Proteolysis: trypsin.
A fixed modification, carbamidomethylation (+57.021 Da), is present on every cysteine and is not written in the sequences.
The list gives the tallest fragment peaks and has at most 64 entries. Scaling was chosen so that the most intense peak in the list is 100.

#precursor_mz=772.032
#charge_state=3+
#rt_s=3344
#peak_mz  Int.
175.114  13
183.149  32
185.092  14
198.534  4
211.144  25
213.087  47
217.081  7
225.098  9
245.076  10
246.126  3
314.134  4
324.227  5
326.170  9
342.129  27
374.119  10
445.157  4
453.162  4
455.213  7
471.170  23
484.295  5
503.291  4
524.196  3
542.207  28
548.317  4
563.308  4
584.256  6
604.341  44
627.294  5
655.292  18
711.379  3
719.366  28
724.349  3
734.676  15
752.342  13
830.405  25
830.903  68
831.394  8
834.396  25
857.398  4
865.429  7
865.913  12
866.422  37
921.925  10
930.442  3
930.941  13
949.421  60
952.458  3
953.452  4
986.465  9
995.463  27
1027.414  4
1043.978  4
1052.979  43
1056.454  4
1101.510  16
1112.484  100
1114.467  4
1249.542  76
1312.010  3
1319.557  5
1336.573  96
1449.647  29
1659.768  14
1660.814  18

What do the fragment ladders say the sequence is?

Precursor m/z 772.032, charge 3+, neutral mass 2313.074 Da.

y series, read from the C-terminus, starting from water plus a proton (19.018):
y? 503.291: +484.273 = unidentified residues
y? 604.341: +101.050 = T
y? 719.366: +115.025 = D
y? 834.396: +115.030 = D
y? 949.421: +115.025 = D
y? 1112.484: +163.063 = Y
y? 1249.542: +137.058 = H
y? 1336.573: +87.031 = S
y? 1449.647: +113.074 = L/I
Step from the last y ion to MH+: 864.43 = unidentified residues

b ladder (N-terminus first), start = proton (1.007):
b2 211.144: +210.137 = a gap that may be L/I + P (this step gives no order)
b3 326.170: +115.026 = D
b4 455.213: +129.043 = E
b5 584.256: +129.043 = E
b6 655.292: +71.036 = A
b7 752.342: +97.050 = P
b8 865.429: +113.087 = L/I

These singly charged ions give only part of the sequence: [210.137]DEEAPLLSHYDDDT[484.273]. Any L could be I.

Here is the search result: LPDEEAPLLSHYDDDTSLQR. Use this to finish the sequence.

- LP: calculated 210.137, observed 210.137
- SLQR: calculated 484.276, observed 484.273
The whole peptide comes to 2313.076 Da, against 2313.074 measured.

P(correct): 0.99
Assignments: 503.291: y4, 604.341: y5, 719.366: y6, 834.396: y7, 949.421: y8, 1112.484: y9, 1249.542: y10, 1336.573: y11, 1449.647: y12, 830.405: y14^2+, 865.913: y15^2+, 930.442: y16^2+, 211.144: b2, 326.170: b3, 455.213: b4, 584.256: b5, 655.292: b6, 752.342: b7, 865.429: b8, 1319.557: y11-17, 857.398: y15-17^2+, 921.925: y16-17^2+, 183.149: a2, 627.294: a6, 724.349: a7, 185.092: internal-PD-28, 213.087: internal-PD, 217.081: internal-DT, 225.098: internal-SH, 245.076: internal-DE, 324.227: internal-PLL, 342.129: internal-PDE, 374.119: internal-DEE, 445.157: internal-DEEA, 471.170: internal-PDEE, 542.207: internal-PDEEA, 548.317: internal-PLLSH, 711.379: internal-PLLSHY